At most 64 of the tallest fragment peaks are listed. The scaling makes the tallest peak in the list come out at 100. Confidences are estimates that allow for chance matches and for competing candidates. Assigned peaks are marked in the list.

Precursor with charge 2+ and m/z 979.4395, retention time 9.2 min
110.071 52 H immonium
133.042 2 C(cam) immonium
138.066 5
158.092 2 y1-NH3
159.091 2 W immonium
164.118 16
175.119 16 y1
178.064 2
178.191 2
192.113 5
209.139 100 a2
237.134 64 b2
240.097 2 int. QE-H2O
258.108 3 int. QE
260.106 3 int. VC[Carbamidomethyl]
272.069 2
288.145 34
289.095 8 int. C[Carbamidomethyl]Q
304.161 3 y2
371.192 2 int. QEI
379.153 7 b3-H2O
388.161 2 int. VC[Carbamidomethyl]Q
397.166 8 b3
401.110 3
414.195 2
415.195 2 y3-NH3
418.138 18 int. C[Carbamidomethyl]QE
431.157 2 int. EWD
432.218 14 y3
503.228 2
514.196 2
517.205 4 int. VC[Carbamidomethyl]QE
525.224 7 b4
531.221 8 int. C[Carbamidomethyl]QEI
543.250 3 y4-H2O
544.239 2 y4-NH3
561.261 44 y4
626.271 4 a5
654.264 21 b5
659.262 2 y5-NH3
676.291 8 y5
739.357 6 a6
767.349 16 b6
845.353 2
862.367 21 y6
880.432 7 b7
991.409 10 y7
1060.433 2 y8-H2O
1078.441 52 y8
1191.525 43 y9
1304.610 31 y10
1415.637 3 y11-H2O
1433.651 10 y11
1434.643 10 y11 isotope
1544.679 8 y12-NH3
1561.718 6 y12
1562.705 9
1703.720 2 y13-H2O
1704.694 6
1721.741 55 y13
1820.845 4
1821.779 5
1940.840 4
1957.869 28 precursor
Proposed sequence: HVC[Carbamidomethyl]QEIISEWDEQER 99%
Modifications: carbamidomethylation on C3 | Calculated mass: 1956.8636 Da | Bonds covered: 13 of 14 | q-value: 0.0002 | Observed mass: 1956.864 Da | Order not shown by the fragments: H1-V2

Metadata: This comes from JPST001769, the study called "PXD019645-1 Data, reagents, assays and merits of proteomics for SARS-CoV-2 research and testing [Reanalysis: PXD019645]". The proteins were cleaved with trypsin. Acquisition instrument: Orbitrap Fusion Lumos.